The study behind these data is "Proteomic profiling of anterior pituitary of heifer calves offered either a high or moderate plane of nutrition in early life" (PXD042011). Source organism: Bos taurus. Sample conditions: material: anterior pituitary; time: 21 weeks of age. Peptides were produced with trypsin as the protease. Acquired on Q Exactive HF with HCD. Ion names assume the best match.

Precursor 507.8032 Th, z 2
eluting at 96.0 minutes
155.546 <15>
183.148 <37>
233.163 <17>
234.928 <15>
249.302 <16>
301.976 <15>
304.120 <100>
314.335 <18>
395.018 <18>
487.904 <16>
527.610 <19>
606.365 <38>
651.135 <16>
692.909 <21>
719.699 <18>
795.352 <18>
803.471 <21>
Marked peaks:
| m/z | ion |
|---|---|
| 606.365 | y_5 |
First choice: [-17.0265]-QLALFLAQK
Probability: 0.60
Alternative assignments: none of these (prob. 0.40)
Observed mass: 1013.592 Da